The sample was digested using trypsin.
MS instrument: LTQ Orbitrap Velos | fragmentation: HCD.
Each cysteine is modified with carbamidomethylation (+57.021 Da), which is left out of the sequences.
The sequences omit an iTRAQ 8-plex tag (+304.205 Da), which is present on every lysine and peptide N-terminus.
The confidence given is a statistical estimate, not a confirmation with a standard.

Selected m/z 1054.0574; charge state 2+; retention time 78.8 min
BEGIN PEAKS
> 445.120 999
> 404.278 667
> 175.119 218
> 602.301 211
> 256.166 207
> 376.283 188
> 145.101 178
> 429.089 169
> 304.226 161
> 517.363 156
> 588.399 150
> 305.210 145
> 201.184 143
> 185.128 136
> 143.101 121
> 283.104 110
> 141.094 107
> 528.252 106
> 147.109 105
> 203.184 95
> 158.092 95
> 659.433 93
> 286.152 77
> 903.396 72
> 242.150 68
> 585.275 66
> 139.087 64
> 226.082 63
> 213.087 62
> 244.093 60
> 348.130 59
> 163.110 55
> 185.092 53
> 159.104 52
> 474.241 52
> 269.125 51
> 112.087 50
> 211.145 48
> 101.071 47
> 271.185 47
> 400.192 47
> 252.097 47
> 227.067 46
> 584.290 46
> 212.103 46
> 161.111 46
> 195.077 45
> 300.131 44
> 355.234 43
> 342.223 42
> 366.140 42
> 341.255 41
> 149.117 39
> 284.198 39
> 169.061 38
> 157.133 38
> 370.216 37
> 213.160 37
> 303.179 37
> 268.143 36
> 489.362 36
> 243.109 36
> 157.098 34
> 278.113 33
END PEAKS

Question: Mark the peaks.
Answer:
- 175.119: y1 +R
- 303.179: y2 +Q
- 474.241: y4 +GN
- 602.301: y5 +Q
- 404.278: b1 +V
- 517.363: b2 +I
- 588.399: b3 +A
- 659.433: b4 +A
- 158.092: y1-NH3
- 286.152: y2-NH3
- 400.192: y3-NH3
- 585.275: y5-NH3
- 376.283: a1
- 489.362: a2
- 256.166: internal IAA
- 300.131: internal QGN
- 355.234: internal LLQ
- 101.071: immonium Q
- 112.087: immonium R-NH3
- 305.210: whole tag

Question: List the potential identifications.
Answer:
#1 VIAALLQTM[+15.9949]EDQGNQR	0.99

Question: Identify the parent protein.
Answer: Importin 5 (Ipo5, A0ABK0LAL4, Rattus norvegicus), residues 587 to 602; number of other genes with the same peptide: 1.